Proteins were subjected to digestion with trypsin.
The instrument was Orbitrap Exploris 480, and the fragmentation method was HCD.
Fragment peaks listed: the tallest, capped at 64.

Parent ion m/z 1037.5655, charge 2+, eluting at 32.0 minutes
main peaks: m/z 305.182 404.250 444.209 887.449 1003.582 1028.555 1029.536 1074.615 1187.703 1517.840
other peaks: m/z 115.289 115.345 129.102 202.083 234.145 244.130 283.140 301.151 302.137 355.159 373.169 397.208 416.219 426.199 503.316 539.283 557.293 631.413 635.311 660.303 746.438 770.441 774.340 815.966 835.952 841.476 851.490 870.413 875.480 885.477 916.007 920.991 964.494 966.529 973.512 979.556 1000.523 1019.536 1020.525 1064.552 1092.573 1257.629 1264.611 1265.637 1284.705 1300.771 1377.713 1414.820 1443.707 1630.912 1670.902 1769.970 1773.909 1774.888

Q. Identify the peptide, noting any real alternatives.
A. AATEALCNLLAKEDKVVASK (confident)

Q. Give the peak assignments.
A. 129.102 = y1-18, 234.145 = y2, 244.130 = b3, 302.137 = internal-ATE, 305.182 = y3, 355.159 = b4-18, 373.169 = b4, 404.250 = y4, 426.199 = b5-18, 444.209 = b5, 503.316 = y5, 539.283 = b6-18, 557.293 = b6, 631.413 = y6, 660.303 = b7, 746.438 = y7, 774.340 = b8, 815.966 = y15^2+, 835.952 = b16^2+, 851.490 = y16^2+, 870.413 = b9-17, 875.480 = y8, 885.477 = b17^2+, 916.007 = y17^2+, 920.991 = b18^2+, 964.494 = b19^2+, 966.529 = y18^2+, 1000.523 = b10, 1003.582 = y9, 1028.555 = prec-18^2+, 1074.615 = y10, 1187.703 = y11, 1300.771 = y12, 1414.820 = y13, 1443.707 = b14, 1517.840 = y14, 1630.912 = y15, 1670.902 = b16, 1769.970 = b17

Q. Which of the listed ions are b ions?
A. b3, b4, b5, b6, b7, b8, b10, b14, b16, b17, b18 and b19.

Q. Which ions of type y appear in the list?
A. y2, y3, y4, y5, y6, y7, y8, y9, y10, y11, y12, y13, y14, y15, y16, y17 and y18.

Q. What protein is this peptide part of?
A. YlbF family regulator (Amuc_1588, B2ULM1), residues 12 to 31.